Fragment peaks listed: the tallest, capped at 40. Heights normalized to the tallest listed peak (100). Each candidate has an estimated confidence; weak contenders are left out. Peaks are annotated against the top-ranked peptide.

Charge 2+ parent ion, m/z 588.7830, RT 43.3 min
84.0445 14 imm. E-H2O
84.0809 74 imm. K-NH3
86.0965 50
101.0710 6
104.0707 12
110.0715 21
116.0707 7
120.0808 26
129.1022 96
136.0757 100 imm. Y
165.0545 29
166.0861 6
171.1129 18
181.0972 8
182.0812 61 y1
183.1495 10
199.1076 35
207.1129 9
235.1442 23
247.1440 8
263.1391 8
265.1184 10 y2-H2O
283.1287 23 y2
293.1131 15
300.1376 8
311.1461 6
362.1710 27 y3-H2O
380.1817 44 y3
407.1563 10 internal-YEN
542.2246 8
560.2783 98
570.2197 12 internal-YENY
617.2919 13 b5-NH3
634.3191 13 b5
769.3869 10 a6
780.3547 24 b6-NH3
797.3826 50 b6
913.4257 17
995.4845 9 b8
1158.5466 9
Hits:
1. KVYENYPTY [99%]
Theoretical neutral mass: 1175.5499 Da
Error: +1.3 ppm
Share of listed intensity explained: 48%
From protein: Protein DEK (DEK, P35659)
Taxon: Homo sapiens
Observed mass: 1175.551 Da
Residues the ladder does not order: K1-N5

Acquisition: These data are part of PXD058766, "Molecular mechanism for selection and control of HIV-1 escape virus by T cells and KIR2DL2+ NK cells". The study's record names Homo sapiens and Human immunodeficiency virus 1. HLA class I-peptide complexes immunoprecipitated with W6/32 from infected cells, acid-eluted, RP-HPLC pre-fractionated into odd/even pools; nanoLC C18 60 min gradient, Q Exactive HF-X DDA, HCD. The sample: strain: CD4.221-C*12:02; material: B lymphoblastoid cells; treatment: HIV-1 NL4-3 PolV472A infection; genotype: virus Pol V472A mutant; time: 3 days post infection; extract: HLA class I peptides (W6/32 immunoprecipitation); fraction: odd fraction pool. Data were acquired on peptides that had not been treated with a protease.